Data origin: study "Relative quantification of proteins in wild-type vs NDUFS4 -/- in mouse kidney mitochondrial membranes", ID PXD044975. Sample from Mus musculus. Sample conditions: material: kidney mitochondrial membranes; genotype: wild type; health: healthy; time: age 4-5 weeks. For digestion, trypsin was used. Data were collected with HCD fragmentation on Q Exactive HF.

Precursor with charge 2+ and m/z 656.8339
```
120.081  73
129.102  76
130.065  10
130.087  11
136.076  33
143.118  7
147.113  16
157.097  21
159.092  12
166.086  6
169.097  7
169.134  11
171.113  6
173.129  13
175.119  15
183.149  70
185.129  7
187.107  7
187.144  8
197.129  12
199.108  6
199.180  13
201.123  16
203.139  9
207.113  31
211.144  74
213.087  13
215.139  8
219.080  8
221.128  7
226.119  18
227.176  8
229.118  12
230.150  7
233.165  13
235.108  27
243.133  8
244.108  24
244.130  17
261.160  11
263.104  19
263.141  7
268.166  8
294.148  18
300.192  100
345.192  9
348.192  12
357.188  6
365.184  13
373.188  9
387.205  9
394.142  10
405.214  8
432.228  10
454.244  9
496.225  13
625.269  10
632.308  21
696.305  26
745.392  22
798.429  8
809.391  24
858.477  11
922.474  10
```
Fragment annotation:
a2 129.10
imm(F) 120.08
y6 696.31
y7 809.39
y7-CH4SO 745.39
b2 157.10
y6-CH4SO 632.31
y2 294.15
b3-H2O 226.12
b3 244.13
y1 147.11
y3 365.18
y4 496.23
int SFL 348.19
y1-NH3 130.09
y8-CH4SO 858.48
y8 922.47
y4-CH4SO 432.23
y5 625.27
b4-H2O 373.19
y2-CH4SO 230.15
First choice: GVSFLLAEMAM[Oxidation]K (prob. 99%)
Modifications: oxidation on M11; Calculated monoisotopic mass: 1311.6567 Da; Error: -2.6 ppm; Explained intensity: 38%; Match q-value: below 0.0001; Source protein: Medium-chain specific acyl-CoA dehydrogenase, mitochondrial (Acadm, P45952); Protein's organism: Mus musculus; Precursor neutral mass: 1311.653 Da; Specificity: one end was not made by the enzyme; Residues whose order the peaks leave open: G1-V2